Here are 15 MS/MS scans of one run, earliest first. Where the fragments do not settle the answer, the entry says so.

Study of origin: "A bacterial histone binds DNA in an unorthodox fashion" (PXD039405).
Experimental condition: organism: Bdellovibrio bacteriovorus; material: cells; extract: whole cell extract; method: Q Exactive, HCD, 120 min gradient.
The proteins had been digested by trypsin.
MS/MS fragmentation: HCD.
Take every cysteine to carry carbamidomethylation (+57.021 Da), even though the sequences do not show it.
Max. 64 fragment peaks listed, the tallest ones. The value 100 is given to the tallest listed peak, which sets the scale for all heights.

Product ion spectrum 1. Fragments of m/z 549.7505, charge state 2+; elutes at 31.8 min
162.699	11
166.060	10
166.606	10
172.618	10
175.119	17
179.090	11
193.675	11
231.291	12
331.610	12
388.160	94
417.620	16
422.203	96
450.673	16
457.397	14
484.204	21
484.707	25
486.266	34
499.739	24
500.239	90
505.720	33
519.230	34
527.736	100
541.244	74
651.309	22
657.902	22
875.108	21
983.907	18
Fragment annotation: no assignments
Peptide call: unknown

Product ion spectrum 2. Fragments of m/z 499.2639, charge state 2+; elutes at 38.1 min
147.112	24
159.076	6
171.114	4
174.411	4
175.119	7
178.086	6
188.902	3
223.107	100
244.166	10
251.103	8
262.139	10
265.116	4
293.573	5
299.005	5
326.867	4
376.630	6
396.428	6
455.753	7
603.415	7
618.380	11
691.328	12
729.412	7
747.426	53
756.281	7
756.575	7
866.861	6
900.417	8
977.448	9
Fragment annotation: y1 = 147.112; a2 = 223.107; b2 = 251.103; y7^2 = 455.753; y5 = 618.380; y6-18 = 729.412; y6 = 747.426
Peptide call: SYEETLKK (favoured)

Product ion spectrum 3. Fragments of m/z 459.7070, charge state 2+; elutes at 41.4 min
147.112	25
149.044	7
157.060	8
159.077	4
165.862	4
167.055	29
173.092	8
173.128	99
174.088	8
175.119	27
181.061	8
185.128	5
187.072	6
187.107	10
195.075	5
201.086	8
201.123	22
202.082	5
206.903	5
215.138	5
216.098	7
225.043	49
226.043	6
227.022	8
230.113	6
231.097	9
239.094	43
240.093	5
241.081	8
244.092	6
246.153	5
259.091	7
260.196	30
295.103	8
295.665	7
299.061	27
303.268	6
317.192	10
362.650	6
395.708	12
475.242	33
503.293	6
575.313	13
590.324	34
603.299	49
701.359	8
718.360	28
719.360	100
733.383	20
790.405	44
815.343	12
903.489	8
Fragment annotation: no assignments
Peptide call: no reliable match

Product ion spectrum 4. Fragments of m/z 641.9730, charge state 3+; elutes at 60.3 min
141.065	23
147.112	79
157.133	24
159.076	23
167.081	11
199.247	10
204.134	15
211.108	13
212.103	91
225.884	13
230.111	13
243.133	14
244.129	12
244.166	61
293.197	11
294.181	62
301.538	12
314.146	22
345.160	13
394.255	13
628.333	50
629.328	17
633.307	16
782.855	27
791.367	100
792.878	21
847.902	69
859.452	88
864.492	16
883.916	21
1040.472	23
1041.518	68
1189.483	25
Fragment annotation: b2-18 = 141.065; y1 = 147.112; b2 = 159.076; b3-18 = 212.103; b3 = 230.111; y2 = 294.181; y15^2 = 847.902
Peptide call: GTAIGNRGEENTESDVFK (probable)
Formula: C79H126N24O32; Theoretical neutral mass: 1922.8970 Da; Intensity explained: 33%; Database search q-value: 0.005

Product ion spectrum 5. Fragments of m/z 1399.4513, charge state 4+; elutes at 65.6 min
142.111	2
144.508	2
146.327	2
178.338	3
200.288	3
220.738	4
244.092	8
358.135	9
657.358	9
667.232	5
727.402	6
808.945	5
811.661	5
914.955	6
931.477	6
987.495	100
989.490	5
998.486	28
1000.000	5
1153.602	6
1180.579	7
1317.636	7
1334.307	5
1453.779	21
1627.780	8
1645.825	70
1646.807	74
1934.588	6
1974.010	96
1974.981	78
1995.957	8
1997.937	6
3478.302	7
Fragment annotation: no assignments
Peptide call: no reliable match

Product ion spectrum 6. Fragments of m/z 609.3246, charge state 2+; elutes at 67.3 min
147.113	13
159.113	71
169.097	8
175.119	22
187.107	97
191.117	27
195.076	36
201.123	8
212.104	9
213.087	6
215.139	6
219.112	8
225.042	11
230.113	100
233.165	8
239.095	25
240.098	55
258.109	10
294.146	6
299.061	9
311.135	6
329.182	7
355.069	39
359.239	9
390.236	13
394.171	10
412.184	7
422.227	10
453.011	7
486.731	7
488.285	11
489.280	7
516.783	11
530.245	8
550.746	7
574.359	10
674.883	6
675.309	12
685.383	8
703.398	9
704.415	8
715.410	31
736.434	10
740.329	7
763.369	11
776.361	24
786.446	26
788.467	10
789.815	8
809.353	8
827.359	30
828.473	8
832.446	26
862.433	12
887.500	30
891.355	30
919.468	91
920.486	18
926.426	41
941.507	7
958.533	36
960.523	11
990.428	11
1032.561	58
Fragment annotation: no assignments
Peptide call: unknown

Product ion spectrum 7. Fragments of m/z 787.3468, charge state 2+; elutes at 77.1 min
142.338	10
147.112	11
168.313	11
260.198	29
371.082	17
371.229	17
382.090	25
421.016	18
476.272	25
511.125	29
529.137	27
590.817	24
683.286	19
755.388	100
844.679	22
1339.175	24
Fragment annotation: y1 = 147.112; y2 = 260.198; y4 = 476.272
Peptide call: [Gln->pyro-Glu]-QERCWHAM[Oxidation]ESLK (uncertain)

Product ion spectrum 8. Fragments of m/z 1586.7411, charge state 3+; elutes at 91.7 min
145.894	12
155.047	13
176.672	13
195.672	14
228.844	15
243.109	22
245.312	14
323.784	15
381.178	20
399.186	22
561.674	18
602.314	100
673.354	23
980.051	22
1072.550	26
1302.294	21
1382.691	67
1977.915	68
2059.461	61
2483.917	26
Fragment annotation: no assignments
Peptide call: unidentified

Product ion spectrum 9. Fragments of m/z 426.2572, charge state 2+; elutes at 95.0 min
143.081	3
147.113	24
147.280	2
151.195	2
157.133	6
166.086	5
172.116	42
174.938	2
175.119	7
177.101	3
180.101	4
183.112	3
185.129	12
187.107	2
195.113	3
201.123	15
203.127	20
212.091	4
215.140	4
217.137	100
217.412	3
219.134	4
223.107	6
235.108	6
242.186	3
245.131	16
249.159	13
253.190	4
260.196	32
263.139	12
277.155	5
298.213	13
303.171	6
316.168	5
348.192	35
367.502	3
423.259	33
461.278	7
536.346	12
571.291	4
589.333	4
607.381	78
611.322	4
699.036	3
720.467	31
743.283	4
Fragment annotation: y1 = 147.113; int LA-28 = 157.133; int LA = 185.129; a2 = 217.137; y2-18 = 242.186; b2 = 245.131; int IY-28 = 249.159; y2 = 260.196; int IY = 277.155; int LAI = 298.213; b3 = 316.168; int AIY = 348.192; y3 = 423.259; int LAIY = 461.278; y4 = 536.346; y5 = 607.381; y6 = 720.467
Peptide call: MLAIYLK (probable)
Formula: C41H70N8O9S; Theoretical neutral mass: 850.4986 Da; Intensity explained: 70%

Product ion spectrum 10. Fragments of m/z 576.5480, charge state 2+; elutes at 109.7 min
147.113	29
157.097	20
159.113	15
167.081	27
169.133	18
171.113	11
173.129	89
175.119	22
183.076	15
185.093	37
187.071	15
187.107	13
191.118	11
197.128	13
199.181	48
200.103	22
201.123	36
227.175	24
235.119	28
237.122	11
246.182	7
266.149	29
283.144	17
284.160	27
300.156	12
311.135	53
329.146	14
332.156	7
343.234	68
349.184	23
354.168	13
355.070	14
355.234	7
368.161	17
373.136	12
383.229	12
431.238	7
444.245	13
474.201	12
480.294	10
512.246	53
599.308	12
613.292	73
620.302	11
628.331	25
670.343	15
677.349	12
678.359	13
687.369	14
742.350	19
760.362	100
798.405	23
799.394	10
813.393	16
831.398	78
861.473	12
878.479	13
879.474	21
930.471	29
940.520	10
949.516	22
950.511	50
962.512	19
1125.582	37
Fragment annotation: no assignments
Peptide call: unidentified
Several fragments fit a peptide of similar m/z: LLADEGAQVAFTYSSR, 3+, precursor 576.62. Ions: y1 = 175.119; b2 = 227.175; y3 = 349.184; y4 = 512.246; b6 = 599.308; y5 = 613.292; b7 = 670.343; y6 = 760.362; b8 = 798.405; y7 = 831.398; y8 = 930.471

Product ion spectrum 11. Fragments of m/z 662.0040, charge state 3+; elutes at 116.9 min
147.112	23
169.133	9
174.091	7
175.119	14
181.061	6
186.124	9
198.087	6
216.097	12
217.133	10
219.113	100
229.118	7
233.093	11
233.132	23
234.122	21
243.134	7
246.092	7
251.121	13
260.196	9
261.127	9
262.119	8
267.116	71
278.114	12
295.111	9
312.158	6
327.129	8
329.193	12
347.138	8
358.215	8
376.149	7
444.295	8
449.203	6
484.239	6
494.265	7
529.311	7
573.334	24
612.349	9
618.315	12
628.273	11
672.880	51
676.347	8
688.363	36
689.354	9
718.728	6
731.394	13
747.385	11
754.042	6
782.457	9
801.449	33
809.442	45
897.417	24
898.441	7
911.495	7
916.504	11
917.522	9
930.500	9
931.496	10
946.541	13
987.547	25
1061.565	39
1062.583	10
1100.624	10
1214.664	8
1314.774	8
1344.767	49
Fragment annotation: no assignments
Peptide call: unidentified

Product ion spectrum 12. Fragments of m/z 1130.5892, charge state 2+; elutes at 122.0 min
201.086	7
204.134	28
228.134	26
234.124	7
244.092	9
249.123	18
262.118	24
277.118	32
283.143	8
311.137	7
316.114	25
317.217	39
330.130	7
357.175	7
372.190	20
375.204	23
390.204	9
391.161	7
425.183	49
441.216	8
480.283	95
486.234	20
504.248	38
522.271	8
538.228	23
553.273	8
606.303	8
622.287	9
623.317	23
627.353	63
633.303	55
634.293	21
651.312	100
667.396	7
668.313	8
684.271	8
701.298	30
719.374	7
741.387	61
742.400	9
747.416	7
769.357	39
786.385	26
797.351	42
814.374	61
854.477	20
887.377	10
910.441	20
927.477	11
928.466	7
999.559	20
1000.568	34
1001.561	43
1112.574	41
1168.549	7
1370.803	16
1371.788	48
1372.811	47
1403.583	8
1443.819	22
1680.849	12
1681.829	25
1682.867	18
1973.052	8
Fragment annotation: no assignments
Peptide call: not identified

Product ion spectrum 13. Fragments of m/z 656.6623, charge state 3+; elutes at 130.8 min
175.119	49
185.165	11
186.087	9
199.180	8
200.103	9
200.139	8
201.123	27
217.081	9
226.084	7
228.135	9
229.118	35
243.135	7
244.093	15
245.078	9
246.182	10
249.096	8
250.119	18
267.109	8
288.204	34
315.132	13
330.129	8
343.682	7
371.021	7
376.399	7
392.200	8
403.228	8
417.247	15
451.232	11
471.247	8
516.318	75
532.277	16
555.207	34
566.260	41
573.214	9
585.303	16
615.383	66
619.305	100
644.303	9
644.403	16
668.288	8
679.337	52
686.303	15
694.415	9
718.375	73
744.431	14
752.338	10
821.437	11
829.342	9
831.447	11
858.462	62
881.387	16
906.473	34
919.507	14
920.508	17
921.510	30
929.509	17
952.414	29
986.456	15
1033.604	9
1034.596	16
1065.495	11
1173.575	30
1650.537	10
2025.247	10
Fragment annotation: y1 = 175.119; y3 = 403.228; y4 = 532.277; b5-17 = 585.303; y5 = 619.305; y6 = 718.375; y7 = 831.447
Peptide call: QFLNVEYDQLVSEIDR (probable)
Formula: C87H134N22O30; Theoretical neutral mass: 1966.9636 Da; Intensity explained: 21%; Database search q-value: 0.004
Apparently also in the isolation window: EHWELGEALNIIDFER, 3+, precursor 657.66. Ions: b2 = 267.109; y3 = 451.232; y4 = 566.260; y5 = 679.337; b6 = 752.338; y7 = 906.473; b8 = 952.414; b9 = 1065.495

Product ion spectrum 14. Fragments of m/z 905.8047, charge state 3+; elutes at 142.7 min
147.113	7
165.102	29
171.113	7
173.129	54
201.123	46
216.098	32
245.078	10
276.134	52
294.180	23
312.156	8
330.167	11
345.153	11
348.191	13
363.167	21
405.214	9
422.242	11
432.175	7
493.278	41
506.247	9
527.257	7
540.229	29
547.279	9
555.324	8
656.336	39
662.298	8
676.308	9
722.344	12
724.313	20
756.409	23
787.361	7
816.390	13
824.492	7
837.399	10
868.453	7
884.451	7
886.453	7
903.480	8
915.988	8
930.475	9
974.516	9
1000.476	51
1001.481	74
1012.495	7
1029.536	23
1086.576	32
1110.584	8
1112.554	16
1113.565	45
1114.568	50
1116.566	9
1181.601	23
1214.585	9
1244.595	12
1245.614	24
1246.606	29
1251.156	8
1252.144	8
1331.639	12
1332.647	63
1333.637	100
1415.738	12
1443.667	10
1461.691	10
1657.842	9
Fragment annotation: y1 = 147.113; b2 = 216.098; b4 = 432.175; y5 = 547.279; y6 = 662.298; b8-18 = 868.453; b8 = 886.453; y8 = 903.480; y9 = 974.516; y19^2 = 1029.536; b21^2 = 1113.565; y11-17 = 1214.585; y13 = 1415.738
Peptide call: SQSELILDATLEAIQEALKDGDEVK (probable)
Formula: C116H195N29O45; Theoretical neutral mass: 2714.3862 Da; Intensity explained: 14%; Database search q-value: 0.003

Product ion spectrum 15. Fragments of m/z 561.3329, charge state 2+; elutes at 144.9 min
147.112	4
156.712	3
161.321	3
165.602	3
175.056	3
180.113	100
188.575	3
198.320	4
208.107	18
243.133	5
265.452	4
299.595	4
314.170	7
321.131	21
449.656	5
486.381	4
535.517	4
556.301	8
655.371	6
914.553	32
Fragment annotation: no assignments
Peptide call: no reliable match